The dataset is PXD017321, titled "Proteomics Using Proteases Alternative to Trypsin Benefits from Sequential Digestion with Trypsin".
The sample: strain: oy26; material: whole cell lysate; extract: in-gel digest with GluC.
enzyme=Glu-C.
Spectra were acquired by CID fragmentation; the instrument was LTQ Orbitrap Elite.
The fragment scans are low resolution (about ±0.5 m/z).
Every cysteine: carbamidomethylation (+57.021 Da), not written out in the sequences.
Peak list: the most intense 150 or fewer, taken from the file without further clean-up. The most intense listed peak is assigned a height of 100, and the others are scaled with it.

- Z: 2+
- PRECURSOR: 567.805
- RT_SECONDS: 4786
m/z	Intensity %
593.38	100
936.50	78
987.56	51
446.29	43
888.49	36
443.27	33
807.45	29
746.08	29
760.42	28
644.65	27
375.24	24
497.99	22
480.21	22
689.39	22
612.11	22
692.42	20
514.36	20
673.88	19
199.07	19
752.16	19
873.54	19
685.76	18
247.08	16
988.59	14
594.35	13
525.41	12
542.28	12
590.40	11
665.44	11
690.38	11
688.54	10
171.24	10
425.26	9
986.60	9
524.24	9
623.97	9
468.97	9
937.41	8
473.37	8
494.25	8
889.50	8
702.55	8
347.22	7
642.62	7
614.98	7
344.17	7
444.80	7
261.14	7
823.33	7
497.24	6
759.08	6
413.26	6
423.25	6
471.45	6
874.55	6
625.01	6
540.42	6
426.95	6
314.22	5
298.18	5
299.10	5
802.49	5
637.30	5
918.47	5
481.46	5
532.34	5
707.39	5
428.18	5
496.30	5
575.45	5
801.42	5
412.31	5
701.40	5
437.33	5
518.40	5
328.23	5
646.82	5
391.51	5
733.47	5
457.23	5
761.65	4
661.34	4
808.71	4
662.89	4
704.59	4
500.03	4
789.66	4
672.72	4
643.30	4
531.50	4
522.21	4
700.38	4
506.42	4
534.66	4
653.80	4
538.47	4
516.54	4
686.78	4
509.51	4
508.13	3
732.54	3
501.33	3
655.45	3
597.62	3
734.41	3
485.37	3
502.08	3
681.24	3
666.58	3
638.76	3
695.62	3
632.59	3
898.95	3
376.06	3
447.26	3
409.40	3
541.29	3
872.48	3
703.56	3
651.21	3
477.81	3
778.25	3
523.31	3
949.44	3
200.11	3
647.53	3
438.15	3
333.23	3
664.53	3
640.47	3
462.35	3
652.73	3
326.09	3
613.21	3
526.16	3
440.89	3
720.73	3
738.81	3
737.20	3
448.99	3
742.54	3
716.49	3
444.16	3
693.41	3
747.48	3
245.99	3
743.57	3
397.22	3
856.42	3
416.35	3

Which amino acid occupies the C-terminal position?
E, that is, glutamate.

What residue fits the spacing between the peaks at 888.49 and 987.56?
The two peaks differ by 99.07; this matches valine (V), residue mass 99.07.

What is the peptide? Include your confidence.
- VVEDVFAKVE: 99%

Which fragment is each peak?
593.38 (y5); 936.50 (y8); 987.56 (b9); 446.29 (y4); 888.49 (b8); 443.27 (b4); 807.45 (y7); 760.42 (b7); 375.24 (y3); 689.39 (b6); 692.42 (y6); 514.36 (a5); 199.07 (b2); 247.08 (y2); 988.59 (b9 M+1); 594.35 (y5 M+1); 542.28 (b5); 690.38 (b6 M+1); 171.24 (a2); 425.26 (b4-H2O); 524.24 (b5-H2O); 468.97 (y8^2+); 937.41 (y8 M+1); 889.50 (b8 M+1); 918.47 (y8-H2O); 328.23 (b3); 376.06 (y3 M+1); 447.26 (y4 M+1); 444.16 (b4 M+1); 693.41 (y6 M+1)

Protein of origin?
Probable ATP-citrate synthase subunit 2 (SPAC22A12.16, O13907), residues 63 to 72.

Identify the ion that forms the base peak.
m/z 593.38 represents y5, namely the last 5 residues (FAKVE), charge 1+.